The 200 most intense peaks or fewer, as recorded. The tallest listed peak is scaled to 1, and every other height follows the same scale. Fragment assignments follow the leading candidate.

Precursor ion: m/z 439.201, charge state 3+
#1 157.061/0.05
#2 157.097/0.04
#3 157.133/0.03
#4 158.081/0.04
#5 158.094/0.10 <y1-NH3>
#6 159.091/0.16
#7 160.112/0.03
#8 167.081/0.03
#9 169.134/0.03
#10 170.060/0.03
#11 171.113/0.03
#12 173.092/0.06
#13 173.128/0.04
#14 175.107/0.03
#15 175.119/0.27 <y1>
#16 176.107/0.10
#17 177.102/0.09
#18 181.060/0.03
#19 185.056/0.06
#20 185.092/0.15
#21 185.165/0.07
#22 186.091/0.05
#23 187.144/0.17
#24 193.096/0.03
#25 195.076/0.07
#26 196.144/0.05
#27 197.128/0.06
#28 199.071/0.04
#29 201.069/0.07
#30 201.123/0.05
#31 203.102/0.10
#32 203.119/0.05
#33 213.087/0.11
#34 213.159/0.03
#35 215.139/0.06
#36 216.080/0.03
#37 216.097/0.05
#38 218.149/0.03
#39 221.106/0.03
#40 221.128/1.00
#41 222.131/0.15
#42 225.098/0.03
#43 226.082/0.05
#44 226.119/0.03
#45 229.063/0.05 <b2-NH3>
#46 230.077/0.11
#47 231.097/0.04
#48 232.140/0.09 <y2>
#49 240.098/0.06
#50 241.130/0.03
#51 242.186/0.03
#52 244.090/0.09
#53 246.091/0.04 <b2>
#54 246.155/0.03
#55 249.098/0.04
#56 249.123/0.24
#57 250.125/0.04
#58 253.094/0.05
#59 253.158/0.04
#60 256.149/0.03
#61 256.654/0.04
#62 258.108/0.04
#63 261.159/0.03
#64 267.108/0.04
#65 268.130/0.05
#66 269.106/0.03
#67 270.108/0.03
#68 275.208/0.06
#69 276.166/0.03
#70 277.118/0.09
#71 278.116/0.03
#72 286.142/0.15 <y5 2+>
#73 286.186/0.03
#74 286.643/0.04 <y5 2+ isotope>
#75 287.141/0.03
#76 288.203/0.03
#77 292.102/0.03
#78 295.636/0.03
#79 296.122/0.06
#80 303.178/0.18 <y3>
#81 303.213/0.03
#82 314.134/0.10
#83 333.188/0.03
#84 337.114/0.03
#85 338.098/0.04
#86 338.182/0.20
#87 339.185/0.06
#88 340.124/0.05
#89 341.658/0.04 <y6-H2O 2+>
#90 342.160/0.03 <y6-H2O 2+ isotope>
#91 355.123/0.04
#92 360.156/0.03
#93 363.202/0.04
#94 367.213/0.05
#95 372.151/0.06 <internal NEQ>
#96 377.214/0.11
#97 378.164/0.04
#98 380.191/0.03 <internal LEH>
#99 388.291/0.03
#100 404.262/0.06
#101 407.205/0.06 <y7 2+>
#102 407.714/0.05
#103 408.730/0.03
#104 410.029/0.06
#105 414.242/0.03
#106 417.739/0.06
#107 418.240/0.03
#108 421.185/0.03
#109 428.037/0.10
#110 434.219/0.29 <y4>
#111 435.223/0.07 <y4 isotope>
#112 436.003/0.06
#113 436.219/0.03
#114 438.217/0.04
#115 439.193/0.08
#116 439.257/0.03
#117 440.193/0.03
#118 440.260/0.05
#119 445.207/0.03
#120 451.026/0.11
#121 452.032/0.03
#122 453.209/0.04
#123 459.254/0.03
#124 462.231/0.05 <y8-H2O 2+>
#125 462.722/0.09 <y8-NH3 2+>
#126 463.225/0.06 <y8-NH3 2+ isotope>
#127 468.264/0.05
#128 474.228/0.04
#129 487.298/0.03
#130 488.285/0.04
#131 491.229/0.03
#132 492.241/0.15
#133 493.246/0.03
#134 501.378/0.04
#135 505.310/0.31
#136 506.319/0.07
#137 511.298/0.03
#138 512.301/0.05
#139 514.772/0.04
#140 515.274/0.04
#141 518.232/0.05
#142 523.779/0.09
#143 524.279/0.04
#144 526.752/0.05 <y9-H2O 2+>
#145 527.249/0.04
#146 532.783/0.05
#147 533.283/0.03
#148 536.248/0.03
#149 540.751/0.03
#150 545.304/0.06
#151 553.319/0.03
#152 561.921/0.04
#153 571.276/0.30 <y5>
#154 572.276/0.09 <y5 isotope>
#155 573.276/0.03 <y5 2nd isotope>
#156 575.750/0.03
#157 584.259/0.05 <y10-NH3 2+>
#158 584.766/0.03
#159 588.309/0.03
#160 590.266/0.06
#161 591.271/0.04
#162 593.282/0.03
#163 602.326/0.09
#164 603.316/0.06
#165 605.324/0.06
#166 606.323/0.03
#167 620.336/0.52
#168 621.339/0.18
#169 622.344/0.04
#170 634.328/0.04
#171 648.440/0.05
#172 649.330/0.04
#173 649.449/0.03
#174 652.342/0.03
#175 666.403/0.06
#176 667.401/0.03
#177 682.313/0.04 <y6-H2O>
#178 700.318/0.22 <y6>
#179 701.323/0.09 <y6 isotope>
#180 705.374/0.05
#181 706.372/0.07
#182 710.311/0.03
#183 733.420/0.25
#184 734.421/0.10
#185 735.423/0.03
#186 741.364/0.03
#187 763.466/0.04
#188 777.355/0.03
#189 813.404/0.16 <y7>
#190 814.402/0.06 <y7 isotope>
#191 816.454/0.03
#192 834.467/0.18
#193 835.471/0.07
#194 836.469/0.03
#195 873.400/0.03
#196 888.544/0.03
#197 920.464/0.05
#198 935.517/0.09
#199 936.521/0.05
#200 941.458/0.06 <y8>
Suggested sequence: MNEQLEHMAGR, 99%
Modified residues: none | Molecular formula: C52H86N18O18S2 | Monoisotopic mass: 1314.5809 Da | Source protein: Peptide/nickel/opine uptake family ABC transporter, periplasmic substrate-binding protein (SPO2995, Q5LP55) | Position in protein: 32-42 | Species: Ruegeria pomeroyi | Measured neutral mass: 1314.581 Da | Stretches of unproven order: M1-N2
Probably mixed in: TFETTLDTTRK [z=3] - 249.123 b2; 303.213 y2; 378.164 b3; 404.262 y3; 505.310 y4; 620.336 y5; 733.420 y6; 834.467 y7; 935.517 y8

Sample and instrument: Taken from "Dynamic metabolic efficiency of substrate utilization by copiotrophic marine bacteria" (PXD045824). The study's record names Alteromonas macleodii and Ruegeria pomeroyi DSS-3. The peptides result from digestion with trypsin. The instrument in this experiment was Orbitrap Fusion.